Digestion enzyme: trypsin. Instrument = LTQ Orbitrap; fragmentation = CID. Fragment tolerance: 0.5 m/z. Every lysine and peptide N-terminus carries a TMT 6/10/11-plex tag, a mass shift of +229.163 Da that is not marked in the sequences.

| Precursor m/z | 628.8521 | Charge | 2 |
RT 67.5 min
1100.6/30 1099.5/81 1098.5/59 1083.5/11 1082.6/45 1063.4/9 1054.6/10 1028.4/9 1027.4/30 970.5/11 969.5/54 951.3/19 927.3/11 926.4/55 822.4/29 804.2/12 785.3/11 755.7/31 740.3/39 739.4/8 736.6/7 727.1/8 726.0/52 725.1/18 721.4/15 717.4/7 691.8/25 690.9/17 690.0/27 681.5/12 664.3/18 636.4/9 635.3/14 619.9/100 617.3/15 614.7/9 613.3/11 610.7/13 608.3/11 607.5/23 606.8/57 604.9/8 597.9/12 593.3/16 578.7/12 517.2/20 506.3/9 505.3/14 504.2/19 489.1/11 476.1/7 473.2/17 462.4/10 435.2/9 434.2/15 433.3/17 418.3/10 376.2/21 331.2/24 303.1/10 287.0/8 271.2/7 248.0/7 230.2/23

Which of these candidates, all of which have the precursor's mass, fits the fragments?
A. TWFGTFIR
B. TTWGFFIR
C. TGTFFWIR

Answer A: TWFGTFIR. Matched b and y ions stand at 11 for A, 6 for B and 7 for C.

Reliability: 99%
Fragment matches:
593.3,y5
740.3,y6
926.4,y7
331.2,b1
517.2,b2
664.3,b3
721.4,b4
822.4,b5
969.5,b6
1082.6,b7
271.2,y2-NH3
303.1,a1
1054.6,a7
619.9,precursor-H2O(2+)
927.3,y7 13C
970.5,b6 13C
1083.5,b7 13C